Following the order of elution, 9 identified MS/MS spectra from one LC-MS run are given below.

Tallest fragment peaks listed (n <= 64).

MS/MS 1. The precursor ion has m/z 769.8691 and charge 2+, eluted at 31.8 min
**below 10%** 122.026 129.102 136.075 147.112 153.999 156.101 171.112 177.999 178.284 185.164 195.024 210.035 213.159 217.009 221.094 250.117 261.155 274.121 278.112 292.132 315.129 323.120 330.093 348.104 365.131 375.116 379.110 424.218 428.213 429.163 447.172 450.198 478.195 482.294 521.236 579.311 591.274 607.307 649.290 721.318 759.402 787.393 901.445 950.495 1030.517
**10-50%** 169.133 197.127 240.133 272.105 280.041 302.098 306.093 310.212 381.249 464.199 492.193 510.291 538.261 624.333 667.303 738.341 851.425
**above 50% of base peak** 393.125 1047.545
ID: C[Cysteinyl]GLVPVLAENYNK (prob. 0.85)
Error: -2.1 ppm
Bond coverage: 11 of 12
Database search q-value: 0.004
Precursor neutral mass: 1537.724 Da
Residues the ladder does not order: C1-G2
Fragment assignments:
129.102	y1-H2O
136.075	immonium Y
147.112	y1
169.133	int VP-CO
171.112	int GL
185.164	int LV-CO
195.024	a1
197.127	int VP
213.159	int LV
250.117	int NY-CO
261.155	y2
278.112	int NY
280.041	b2
310.212	int LVP
315.129	int AEN
365.131	a3
375.116	b3-H2O
381.249	int PVLA
393.125	b3
424.218	y3
428.213	int LAEN
464.199	a4
478.195	int AENY
492.193	b4
510.291	int PVLAE
521.236	y4-NH3
538.261	y4
624.333	int PVLAEN
649.290	y5-H2O
667.303	y5
721.318	y6-NH3
738.341	y6
851.425	y7
950.495	y8
1030.517	y9-NH3
1047.545	y9

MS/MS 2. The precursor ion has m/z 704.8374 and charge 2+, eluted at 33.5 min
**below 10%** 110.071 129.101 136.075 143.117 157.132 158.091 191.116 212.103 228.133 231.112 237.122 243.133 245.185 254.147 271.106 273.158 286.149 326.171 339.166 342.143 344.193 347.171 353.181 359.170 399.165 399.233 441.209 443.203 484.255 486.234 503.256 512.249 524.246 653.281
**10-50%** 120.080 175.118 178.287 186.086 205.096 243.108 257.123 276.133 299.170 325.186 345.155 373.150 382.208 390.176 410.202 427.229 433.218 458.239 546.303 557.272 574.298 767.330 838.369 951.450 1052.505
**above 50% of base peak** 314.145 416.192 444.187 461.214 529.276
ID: GGIETIANEFSDR (prob. 0.90)
Error: -2.0 ppm
Bond coverage: 8 of 12
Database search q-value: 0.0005
Precursor neutral mass: 1407.660 Da
Cleavage: one end was not made by the enzyme
Residues the ladder does not order: G1-I3, F10-D12
Fragment assignments:
120.080	immonium F
158.091	y1-NH3
175.118	y1
228.133	b3
339.166	b4-H2O
359.170	y3-H2O
524.246	y4
653.281	y5
767.330	y6
838.369	y7
951.450	y8
1052.505	y9

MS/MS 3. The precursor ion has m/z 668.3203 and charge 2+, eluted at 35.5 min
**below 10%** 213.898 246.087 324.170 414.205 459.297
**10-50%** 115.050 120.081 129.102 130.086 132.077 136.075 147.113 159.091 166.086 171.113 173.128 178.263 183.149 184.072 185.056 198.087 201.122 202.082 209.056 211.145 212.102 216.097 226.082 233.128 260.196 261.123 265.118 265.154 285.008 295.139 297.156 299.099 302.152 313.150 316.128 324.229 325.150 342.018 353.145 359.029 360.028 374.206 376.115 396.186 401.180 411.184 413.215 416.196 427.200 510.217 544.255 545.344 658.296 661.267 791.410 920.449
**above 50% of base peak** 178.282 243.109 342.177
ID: NQVAMNPTNTVF (prob. 0.99)
Error: -2.1 ppm
Bond coverage: 7 of 11
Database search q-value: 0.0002
Precursor neutral mass: 1334.626 Da
Cleavage: one end was not made by the enzyme
Residues the ladder does not order: N1-Q2, P7-T10
Fragment assignments:
120.081	immonium F
166.086	y1
226.082	b2-NH3
243.109	b2
265.154	y2
295.139	int NPT-H2O
302.152	int VAM
313.150	int NPT
324.170	b3-H2O
325.150	b3-NH3
342.177	b3
396.186	b4-NH3
413.215	b4
416.196	int VAMN
544.255	b5
658.296	b6

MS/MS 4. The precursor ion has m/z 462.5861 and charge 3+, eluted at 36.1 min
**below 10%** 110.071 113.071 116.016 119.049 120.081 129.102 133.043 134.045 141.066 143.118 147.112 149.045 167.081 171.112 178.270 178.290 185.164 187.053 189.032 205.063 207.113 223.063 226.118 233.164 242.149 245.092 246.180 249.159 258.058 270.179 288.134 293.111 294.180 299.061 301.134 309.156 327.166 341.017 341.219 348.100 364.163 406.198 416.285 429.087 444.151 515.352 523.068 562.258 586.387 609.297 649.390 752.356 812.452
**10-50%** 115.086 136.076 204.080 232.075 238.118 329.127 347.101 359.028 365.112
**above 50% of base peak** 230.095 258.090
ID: PQTFYYAVAVVK (prob. 0.85)
Error: -1.9 ppm
Bond coverage: 7 of 11
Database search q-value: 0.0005
Precursor neutral mass: 1384.736 Da
Cleavage: one end was not made by the enzyme
Residues the ladder does not order: P1-Q2, F4-Y6, A9-V10
Fragment assignments:
120.081	immonium F
129.102	y1-H2O
136.076	immonium Y
147.112	y1
226.118	b2
246.180	y2
309.156	b3-H2O
327.166	b3
416.285	y4
515.352	y5
586.387	y6

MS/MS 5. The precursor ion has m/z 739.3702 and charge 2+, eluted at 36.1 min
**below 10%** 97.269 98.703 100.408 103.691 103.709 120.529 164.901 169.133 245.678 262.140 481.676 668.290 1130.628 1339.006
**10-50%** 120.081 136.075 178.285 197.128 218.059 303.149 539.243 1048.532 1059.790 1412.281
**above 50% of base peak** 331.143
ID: C[Carbamidomethyl]GLVPVLAENYN[Deamidated]K (prob. 0.90); C[Carbamidomethyl]GLVPVLAEN[Deamidated]YNK (prob. 0.05)
Positional isomers that this scan does not fully resolve.
Error: -1.6 ppm
Bond coverage: 6 of 12
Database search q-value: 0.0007
Precursor neutral mass: 1476.726 Da
Residues the ladder does not order: C1-G2, P5-A8, N10-Y11, N12-K13
Fragment assignments (first sequence):
136.075	immonium Y
169.133	int VP-CO
197.128	int VP
218.059	b2
262.140	y2
303.149	a3
331.143	b3
539.243	y4
668.290	y5
1048.532	y9

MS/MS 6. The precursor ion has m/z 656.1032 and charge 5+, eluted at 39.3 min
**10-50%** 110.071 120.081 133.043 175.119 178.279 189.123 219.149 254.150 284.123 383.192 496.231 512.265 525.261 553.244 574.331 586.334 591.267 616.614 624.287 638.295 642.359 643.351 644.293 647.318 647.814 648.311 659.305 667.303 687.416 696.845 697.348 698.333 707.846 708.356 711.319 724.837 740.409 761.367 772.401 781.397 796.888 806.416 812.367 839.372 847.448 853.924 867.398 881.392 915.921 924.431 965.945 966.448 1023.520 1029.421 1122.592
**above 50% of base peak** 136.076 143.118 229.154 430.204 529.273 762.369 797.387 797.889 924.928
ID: GLTEGLHGFHVHEFGDNTAGC[Carbamidomethyl]TSAGPHFNPL (prob. 0.90)
Error: -1.4 ppm
Bond coverage: 8 of 30
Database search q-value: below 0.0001
Precursor neutral mass: 3275.480 Da
Cleavage: one end was not made by the enzyme
Residues the ladder does not order: G1-H7, F9-H10, V11-E13, F14-D16, T18-A24, G25-N29, P30-L31
Fragment assignments:
110.071	immonium H
120.081	immonium F
133.043	immonium C(cam)
143.118	a2
229.154	y2
254.150	b3-H2O
383.192	b8++
496.231	int PHFN
525.261	b10++
616.614	b17+++
707.846	b13++
708.356	b7
781.397	y7
867.398	b16++
915.921	b17-NH3++
924.431	b17++
924.928	b17++ 13C
965.945	b18-H2O++
966.448	b18-NH3++

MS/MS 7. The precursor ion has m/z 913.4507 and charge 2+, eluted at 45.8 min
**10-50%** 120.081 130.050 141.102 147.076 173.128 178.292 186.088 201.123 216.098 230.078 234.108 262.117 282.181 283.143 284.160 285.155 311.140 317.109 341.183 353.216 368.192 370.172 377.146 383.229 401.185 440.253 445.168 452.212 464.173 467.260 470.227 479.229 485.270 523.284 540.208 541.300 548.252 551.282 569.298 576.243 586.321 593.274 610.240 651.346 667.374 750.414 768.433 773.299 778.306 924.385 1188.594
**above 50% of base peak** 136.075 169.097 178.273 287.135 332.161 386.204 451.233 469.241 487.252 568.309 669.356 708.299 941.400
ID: TVTNAVVTVPAYFNDSQ (prob. 0.99)
Error: -1.4 ppm
Bond coverage: 7 of 16
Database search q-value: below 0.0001
Precursor neutral mass: 1824.887 Da
Cleavage: one end was not made by the enzyme
Residues the ladder does not order: T1-V2, T3-A5, V7-V9, P10-Y12, F13-D15
Fragment assignments:
120.081	immonium F
130.050	y1-NH3
136.075	immonium Y
141.102	int PA-CO
147.076	y1
169.097	int PA
173.128	a2
186.088	int NA
201.123	b2
216.098	y2-H2O
230.078	int ND
234.108	y2
262.117	int FN
283.143	int YF-CO
284.160	b3-H2O
285.155	int NAV
287.135	int TNA
311.140	int YF
317.109	int NDS
332.161	int PAY
377.146	int FND
386.204	int VTNA
445.168	y4-H2O
469.241	b5-H2O
470.227	b5-NH3
479.229	int PAYF
487.252	b5
540.208	int YFND
568.309	b6-H2O
569.298	b6-NH3
586.321	b6
593.274	int PAYFN
610.240	y5
667.374	b7-H2O
708.299	int PAYFND
768.433	b8-H2O
941.400	y8

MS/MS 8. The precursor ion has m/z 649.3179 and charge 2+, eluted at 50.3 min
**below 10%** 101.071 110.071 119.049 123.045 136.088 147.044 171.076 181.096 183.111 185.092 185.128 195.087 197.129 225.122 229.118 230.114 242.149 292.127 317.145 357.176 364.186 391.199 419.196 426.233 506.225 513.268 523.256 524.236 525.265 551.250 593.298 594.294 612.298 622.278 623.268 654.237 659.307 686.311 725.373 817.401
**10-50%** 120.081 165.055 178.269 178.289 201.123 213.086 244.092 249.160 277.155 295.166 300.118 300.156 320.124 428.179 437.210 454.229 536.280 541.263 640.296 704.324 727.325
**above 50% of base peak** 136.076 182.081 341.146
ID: YISPDQLADLY (prob. 0.99)
Error: -2.0 ppm
Bond coverage: 6 of 10
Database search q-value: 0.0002
Precursor neutral mass: 1296.621 Da
Cleavage: one end was not made by the enzyme
Residues the ladder does not order: Y1-I2, P4-Q6, A8-D9
Fragment assignments:
101.071	immonium Q
136.076	immonium Y
182.081	y1
249.160	a2
277.155	b2
295.166	y2
300.118	int SPD
300.156	int LAD
341.146	int PDQ
357.176	int DQL
364.186	b3
428.179	int SPDQ
454.229	int PDQL
525.265	int PDQLA
640.296	int PDQLAD
686.311	b6-H2O
704.324	b6
817.401	b7

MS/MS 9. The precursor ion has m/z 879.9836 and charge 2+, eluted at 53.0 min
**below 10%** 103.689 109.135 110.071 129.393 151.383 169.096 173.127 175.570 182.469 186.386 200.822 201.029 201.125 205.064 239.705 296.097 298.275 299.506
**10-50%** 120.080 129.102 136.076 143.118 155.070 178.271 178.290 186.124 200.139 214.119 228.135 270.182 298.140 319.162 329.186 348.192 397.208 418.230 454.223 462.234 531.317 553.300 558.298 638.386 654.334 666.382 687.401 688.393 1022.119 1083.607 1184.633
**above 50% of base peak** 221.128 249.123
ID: TFVNITPAEVGVLVGKD (prob. 0.99)
Error: -2.1 ppm
Bond coverage: 8 of 16
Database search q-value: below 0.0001
Precursor neutral mass: 1757.953 Da
Cleavage: one end was not made by the enzyme
Residues the ladder does not order: T1-F2, I5-T6, P7-V10, G11-V12, G15-D17
Fragment assignments:
120.080	immonium F
169.096	int PA
186.124	int GK
200.139	int NI-CO
214.119	int VN
221.128	a2
228.135	int NI
249.123	b2
270.182	int GVL
298.140	int PAE
319.162	y3
348.192	b3
397.208	int PAEV
418.230	y4
462.234	b4
531.317	y5
553.300	int PAEVGV
558.298	b5-NH3
687.401	y7
1083.607	y11

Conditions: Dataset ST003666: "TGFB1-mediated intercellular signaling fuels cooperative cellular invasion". Source species: Homo sapiens. Conditioned media from leader and follower cultures; label-free LC-MS/MS proteomics on Orbitrap Fusion Lumos, searched against human UniProtKB/Swiss-Prot. The sample was digested using trypsin. The measurements used Thermo Orbitrap Fusion Lumos Tribrid as the mass spectrometer and HCD for fragmentation.